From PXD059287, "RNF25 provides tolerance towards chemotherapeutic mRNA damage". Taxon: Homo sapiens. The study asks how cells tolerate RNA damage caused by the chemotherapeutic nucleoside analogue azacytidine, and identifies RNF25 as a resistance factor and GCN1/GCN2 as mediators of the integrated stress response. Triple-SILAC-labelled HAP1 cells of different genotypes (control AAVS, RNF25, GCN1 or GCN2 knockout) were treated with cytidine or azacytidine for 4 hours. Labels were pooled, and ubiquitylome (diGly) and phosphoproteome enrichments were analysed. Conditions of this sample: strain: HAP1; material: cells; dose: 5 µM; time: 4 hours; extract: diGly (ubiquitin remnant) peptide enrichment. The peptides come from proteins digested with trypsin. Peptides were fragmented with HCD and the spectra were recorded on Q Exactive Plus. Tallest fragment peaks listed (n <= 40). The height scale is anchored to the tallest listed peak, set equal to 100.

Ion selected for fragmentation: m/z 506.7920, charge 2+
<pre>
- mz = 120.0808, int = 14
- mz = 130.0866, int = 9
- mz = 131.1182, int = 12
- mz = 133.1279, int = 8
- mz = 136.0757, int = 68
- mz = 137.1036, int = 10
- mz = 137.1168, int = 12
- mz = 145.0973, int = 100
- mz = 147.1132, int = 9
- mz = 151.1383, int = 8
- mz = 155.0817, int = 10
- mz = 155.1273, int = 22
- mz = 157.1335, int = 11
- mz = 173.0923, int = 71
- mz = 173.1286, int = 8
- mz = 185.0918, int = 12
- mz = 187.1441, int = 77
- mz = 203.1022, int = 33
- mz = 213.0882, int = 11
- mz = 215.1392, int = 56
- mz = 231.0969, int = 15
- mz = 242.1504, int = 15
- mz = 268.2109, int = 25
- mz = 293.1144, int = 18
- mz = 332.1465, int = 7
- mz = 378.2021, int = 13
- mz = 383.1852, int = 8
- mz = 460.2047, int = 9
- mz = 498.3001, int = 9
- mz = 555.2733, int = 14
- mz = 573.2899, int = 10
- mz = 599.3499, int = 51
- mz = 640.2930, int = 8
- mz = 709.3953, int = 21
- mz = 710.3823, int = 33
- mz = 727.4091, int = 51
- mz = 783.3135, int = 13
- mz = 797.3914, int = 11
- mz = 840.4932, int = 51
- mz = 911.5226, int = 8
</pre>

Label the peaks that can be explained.
y1-H2O at 137.1168; a2 at 145.0973; b2-H2O at 155.0817; y1 at 155.1273; b2 at 173.0923; int. TT-H2O at 185.0918; int. TT at 203.1022; int. TE-H2O at 213.0882; int. TE at 231.0969; int. IQ at 242.1504; y2 at 268.2109; int. TTE at 332.1465; int. QTTE at 460.2047; y4 at 498.3001; y5 at 599.3499; y6-H2O at 709.3953; y6-NH3 at 710.3823; y6 at 727.4091; y7 at 840.4932; y8 at 911.5226

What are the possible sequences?
TAIQTTEIK(+8.01)
Probability: 0.99
Next best: none